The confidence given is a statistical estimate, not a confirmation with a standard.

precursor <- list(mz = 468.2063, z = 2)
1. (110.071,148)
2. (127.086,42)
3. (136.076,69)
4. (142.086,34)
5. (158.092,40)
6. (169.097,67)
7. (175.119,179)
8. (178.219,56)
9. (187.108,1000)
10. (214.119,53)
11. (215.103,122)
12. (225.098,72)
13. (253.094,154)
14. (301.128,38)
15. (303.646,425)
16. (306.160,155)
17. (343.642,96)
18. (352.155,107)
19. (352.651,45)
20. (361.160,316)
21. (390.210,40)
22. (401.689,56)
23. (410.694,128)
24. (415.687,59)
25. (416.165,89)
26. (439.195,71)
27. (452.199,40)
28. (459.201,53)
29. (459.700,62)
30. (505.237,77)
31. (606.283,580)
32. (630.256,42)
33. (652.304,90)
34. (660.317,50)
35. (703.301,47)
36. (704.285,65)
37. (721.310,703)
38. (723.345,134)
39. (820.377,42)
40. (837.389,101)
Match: DVDHYMR
Certainty: high
Intensity explained: 80% | Residues the ladder does not order: H4-Y5
Ion assignments: 110.071 [imm. H] | 136.076 [imm. Y] | 158.092 [y1-NH3] | 175.119 [y1] | 187.108 [a2] | 215.103 [b2] | 225.098 [int(DH-CO)] | 253.094 [int(DH)] | 301.128 [int(HY)] | 303.646 [y4^2] | 306.160 [y2] | 352.155 [y5-H2O^2] | 361.160 [y5^2] | 401.689 [y6-H2O^2] | 410.694 [y6^2] | 452.199 [y3-NH3] | 459.201 [prec-H2O^2] | 606.283 [y4] | 630.256 [b5] | 703.301 [y5-H2O] | 704.285 [y5-NH3] | 721.310 [y5] | 820.377 [y6]
Probable second peptide in the scan: VNAFDNTR, 2+, precursor 468.73. Ions: 214.119 [b2] | 390.210 [y3] | 505.237 [y4] | 652.304 [y5] | 723.345 [y6] | 837.389 [y7]

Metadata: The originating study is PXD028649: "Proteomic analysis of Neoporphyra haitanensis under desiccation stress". Sample from Pyropia haitanensis. Sample conditions: material: thalli; treatment: desiccation to 5% relative water content. enzyme=trypsin. How were the spectra acquired? On Orbitrap Fusion Lumos, using HCD.